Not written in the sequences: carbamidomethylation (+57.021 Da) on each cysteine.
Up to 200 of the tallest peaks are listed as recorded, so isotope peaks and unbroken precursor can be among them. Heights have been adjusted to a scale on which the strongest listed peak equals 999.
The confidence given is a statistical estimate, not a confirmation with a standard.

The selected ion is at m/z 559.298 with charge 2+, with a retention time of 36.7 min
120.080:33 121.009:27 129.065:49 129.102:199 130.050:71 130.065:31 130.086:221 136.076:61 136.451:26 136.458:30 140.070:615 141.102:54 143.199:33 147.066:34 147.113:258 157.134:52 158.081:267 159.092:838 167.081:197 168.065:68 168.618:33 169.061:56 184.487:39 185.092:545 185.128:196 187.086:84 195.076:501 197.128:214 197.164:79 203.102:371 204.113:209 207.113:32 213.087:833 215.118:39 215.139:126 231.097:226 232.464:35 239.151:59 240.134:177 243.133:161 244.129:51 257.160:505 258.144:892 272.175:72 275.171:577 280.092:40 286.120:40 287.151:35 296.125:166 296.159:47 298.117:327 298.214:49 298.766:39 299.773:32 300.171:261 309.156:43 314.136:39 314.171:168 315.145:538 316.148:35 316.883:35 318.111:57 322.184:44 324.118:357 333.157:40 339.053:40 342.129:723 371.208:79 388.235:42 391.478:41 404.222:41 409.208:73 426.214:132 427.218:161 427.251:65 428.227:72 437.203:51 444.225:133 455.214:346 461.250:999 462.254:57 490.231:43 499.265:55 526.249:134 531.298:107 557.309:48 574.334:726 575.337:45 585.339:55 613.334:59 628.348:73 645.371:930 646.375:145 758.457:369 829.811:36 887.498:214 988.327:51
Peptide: ETELALWQK [0.99]
Elemental formula: C51H80N12O16 | Intensity explained: 66% | Backbone bonds with an ion: 7 of 8 | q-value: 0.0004 | Measured neutral mass: 1116.581 Da | Order taken from the database: E1-T2
Ion assignments: 129.102 is y1-18, 130.086 is y1-17, 147.113 is y1, 157.134 is LA-28 internal, 159.092 is W immonium, 185.128 is LA internal, 203.102 is a2, 213.087 is b2-18, 215.139 is EL-28 internal, 231.097 is b2, 243.133 is EL internal, 257.160 is y2-18, 258.144 is y2-17, 272.175 is LW-28 internal, 275.171 is y2, 287.151 is WQ-28 internal, 296.159 is ELA-18 internal, 298.214 is LAL internal, 300.171 is LW internal, 314.171 is ELA internal, 315.145 is WQ internal, 316.148 is WQ internal M+1, 342.129 is b3-18, 371.208 is ALW internal, 428.227 is LWQ internal, 444.225 is y3-17, 455.214 is b4-18, 461.250 is y3, 462.254 is y3 M+1, 499.265 is ALWQ internal, 526.249 is b5-18, 557.309 is y4-17, 574.334 is y4, 575.337 is y4 M+1, 628.348 is y5-17, 645.371 is y5, 646.375 is y5 M+1, 758.457 is y6, 887.498 is y7

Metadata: The protease here was trypsin. Analysis was carried out on Orbitrap Fusion.